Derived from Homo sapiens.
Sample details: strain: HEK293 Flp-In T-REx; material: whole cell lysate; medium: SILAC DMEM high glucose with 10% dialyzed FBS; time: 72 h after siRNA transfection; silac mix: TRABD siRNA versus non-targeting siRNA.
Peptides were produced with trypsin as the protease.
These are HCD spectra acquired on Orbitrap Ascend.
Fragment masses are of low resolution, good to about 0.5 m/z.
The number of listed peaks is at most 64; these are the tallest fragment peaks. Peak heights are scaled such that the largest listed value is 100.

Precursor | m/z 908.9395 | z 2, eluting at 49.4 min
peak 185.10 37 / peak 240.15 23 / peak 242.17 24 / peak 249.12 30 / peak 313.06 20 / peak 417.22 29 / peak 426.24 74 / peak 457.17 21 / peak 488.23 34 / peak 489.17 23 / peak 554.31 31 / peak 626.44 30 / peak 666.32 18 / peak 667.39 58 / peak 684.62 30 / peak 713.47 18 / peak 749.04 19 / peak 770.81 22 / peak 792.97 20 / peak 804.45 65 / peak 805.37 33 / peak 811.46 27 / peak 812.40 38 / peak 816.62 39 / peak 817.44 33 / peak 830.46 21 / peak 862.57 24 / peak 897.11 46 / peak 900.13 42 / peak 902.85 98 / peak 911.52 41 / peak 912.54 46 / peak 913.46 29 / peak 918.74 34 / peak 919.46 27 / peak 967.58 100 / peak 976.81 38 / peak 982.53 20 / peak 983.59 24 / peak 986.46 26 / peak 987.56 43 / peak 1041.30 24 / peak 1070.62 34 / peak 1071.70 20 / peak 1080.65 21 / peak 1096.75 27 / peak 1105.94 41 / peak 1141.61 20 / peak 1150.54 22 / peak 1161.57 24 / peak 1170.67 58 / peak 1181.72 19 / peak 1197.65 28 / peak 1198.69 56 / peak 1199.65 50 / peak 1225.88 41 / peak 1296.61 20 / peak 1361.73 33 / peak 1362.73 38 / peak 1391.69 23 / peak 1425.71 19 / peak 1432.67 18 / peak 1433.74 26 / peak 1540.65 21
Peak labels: 185.10 = y1; 242.17 = y2; 426.24 = y4; 554.31 = y5; 667.39 = y6; 804.45 = y7; 967.58 = y8; 1080.65 = y9; 1181.72 = y10; 1296.61 = y11; 1425.71 = y12; 713.47 = y12^2; 1540.65 = y13; 770.81 = y13^2; 1150.54 = b9; 1391.69 = b11; 249.12 = a2; 900.13 = p-18^2; 805.37 = y7 iso1
Match: YLDEDTIYHLQPSGR(+10), probability 99%
Monoisotopic mass: 1815.8667 Da
Taxon: Homo sapiens
Measured neutral mass: 1815.864 Da
Residues whose order the peaks leave open: Y1-L2, P12-S13